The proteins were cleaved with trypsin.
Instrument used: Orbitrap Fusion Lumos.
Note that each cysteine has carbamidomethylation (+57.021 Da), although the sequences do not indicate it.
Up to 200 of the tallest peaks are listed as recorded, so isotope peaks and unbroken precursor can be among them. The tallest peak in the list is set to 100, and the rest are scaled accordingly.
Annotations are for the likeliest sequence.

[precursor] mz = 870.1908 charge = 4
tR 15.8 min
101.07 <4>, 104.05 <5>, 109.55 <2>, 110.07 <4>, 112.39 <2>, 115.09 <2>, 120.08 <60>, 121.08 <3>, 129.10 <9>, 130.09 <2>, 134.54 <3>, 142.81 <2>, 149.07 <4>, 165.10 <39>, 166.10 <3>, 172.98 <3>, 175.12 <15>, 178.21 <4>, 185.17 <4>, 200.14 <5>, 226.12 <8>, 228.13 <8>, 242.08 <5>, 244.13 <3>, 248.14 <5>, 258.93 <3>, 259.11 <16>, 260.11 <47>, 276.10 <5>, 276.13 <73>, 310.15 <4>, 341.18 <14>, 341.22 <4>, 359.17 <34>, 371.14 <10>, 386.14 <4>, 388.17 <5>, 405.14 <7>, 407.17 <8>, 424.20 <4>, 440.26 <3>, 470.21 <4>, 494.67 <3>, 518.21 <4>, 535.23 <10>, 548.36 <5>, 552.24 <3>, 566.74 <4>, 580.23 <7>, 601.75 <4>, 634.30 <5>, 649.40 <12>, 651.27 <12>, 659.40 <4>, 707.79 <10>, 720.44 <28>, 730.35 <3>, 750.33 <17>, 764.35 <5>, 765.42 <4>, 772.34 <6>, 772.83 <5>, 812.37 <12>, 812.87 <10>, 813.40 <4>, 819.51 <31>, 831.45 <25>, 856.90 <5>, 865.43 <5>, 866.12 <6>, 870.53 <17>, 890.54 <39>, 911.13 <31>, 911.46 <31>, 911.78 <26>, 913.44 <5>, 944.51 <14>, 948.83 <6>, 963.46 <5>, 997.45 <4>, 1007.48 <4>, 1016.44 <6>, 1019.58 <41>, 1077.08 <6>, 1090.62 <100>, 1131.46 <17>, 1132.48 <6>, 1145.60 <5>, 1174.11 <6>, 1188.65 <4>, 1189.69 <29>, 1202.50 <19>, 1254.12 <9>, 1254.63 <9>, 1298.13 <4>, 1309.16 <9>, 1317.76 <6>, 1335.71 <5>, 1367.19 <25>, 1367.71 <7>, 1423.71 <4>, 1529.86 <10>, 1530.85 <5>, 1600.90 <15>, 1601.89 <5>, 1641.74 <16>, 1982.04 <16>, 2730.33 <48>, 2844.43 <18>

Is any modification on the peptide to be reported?
Modifications to report: none.

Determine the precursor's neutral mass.
Subtract 1.00728 from the m/z and multiply the result by 4: 3476.734 Da.

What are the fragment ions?
175.12 y1 +R, 548.36 y4 +FLI, 649.40 y5 +T, 720.44 y6 +A, 819.51 y7 +V, 890.54 y8 +A, 1019.58 y9 +E, 1090.62 y10 +A, 1189.69 y11 +V, 659.40 y12^2 +K, 1529.86 y14 +PD, 765.42 y14^2, 1600.90 y15 +A, 1982.04 y18 +HED, 911.13 y25^3, 2844.43 y26 +L, 948.83 y26^3, 276.13 b2 +FQ, 407.17 b3 +M, 535.23 b4 +Q, 634.30 b5 +V, 1309.16 y24-NH3^2, 259.11 b2-NH3, 518.21 b4-NH3, 730.35 b6-NH3, 248.14 a2, 200.14 int QV-CO, 226.12 int PQ, 228.13 int QV, 244.13 int DK, 260.11 int QM, 341.18 int PDK, 359.17 int MQV, 580.23 int PQCGH, 101.07 immonium Q, 104.05 immonium M, 110.07 immonium H, 120.08 immonium F, 121.08 immonium F 13C, 1530.85 y14 13C

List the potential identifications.
FQMQVLPQCGHAVHEDAPDKVAEAVATFLIR (confidence 99%)

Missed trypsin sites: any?
1 found, after K20.

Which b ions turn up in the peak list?
b2, b3, b4 and b5.

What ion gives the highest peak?
Peak at m/z 1090.62, assigned y10: the last 10 residues (AEAVATFLIR), charge 1+.